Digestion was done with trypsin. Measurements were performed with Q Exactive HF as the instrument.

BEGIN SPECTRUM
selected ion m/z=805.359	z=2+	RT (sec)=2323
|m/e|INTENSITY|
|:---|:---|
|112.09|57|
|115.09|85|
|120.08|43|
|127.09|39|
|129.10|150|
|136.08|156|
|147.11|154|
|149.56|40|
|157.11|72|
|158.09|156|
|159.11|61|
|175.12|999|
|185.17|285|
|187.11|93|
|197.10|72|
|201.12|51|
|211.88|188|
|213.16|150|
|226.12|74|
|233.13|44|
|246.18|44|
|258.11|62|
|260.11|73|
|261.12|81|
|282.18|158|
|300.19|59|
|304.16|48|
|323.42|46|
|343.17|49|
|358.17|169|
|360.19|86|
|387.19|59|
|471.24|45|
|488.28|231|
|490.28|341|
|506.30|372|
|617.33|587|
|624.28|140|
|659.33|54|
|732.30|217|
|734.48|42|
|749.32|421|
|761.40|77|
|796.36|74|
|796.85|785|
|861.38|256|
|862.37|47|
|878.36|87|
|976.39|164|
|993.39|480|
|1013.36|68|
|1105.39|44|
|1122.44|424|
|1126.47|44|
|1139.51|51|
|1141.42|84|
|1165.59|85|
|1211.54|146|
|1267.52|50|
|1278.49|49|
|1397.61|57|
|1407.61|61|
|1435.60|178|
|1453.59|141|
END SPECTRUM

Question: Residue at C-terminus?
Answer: R = arginine.

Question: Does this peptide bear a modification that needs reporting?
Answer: None to report.

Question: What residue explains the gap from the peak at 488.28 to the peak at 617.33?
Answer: The separation is 129.05, consistent with glutamate (E) at residue mass 129.04.

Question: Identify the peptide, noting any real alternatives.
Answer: RGEQYDEDEIAER (0.99)

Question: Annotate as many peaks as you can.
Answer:
- y1, 175.12
- precursor-NH3^2, 796.85
- y5, 617.33
- b8, 993.39
- b9, 1122.44
- b6, 749.32
- y7, 861.38
- y4, 488.28
- b6-NH3, 732.30
- b12, 1435.60
- y3-NH3, 358.17
- Imm-Y, 136.08
- y1-NH3, 158.09
- y12, 1453.59
- b7, 878.36
- precursor-H2O^2, 796.36
- y1-H2O, 157.11
- b2-NH3, 197.10
- int EQ, 258.11
- a12, 1407.61
- Imm-R-NH3, 112.09
- y9, 1139.51
- y10, 1267.52
- b3, 343.17
- y2, 304.16
- b9-NH3, 1105.39

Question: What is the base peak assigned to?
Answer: At m/z 175.12: y1, corresponding to the last residue (R), charge 1+.

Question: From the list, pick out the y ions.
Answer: y1, y2, y4, y5, y7, y9, y10 and y12.